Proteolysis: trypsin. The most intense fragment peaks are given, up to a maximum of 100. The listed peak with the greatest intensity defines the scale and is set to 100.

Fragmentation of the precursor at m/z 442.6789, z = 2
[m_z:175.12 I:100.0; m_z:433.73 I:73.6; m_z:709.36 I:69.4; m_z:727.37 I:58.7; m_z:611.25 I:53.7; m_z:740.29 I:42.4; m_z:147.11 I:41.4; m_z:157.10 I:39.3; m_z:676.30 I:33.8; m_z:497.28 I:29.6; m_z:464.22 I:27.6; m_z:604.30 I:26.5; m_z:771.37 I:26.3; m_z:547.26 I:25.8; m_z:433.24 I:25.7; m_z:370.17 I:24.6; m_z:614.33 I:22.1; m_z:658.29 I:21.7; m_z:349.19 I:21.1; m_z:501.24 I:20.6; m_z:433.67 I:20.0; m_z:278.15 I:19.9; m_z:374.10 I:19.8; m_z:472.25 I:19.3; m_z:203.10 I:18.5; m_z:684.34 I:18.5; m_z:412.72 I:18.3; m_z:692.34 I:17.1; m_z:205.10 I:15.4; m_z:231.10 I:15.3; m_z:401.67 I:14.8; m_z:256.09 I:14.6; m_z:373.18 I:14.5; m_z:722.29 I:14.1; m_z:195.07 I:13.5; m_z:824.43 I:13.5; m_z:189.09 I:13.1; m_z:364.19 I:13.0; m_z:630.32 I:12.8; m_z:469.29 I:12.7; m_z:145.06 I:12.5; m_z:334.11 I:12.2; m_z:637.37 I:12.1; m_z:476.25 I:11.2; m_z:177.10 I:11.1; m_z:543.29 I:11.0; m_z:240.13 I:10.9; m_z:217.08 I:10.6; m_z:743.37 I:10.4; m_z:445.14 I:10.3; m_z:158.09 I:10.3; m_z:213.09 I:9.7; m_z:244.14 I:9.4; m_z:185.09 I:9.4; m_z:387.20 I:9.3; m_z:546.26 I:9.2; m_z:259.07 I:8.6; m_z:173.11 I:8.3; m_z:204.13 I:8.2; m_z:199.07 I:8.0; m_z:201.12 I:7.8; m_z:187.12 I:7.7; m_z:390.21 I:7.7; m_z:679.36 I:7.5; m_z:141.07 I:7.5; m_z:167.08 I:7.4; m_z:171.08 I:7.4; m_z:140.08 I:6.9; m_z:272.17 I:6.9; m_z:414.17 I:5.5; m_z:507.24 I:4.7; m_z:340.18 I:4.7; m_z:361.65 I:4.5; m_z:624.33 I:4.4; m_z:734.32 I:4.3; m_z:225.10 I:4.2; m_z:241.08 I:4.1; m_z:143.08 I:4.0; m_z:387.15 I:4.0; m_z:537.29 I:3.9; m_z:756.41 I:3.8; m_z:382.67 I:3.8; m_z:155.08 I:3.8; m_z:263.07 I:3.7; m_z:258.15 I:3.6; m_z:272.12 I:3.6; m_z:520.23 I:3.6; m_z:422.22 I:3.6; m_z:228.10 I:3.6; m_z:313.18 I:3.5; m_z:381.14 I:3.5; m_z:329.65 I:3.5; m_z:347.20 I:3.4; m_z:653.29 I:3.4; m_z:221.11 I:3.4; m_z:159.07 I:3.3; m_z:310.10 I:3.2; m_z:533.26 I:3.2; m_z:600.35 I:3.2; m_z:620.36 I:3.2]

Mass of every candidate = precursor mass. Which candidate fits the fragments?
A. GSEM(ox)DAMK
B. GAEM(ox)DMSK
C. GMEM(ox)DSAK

Choice A, GSEM(ox)DAMK. Number of matched b and y ions: 8 for A, 2 for B and 2 for C.

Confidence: near certain, 99%
Labelled peaks: 145.06 (b2), 147.11 (y1), 256.09 (b3-H2O), 278.15 (y2), 349.19 (y3), 361.65 (y6-H2O++), 414.17 (y7++), 433.67 (parent-H2O++), 464.22 (y4), 547.26 (y5-CH4SO), 611.25 (y5), 676.30 (y6-CH4SO), 722.29 (y6-H2O), 740.29 (y6)
Another precursor seems to contribute: RTDQLSSTSTTK (3+), giving 373.18 (b3), 501.24 (b4), 537.29 (y5), 614.33 (b5)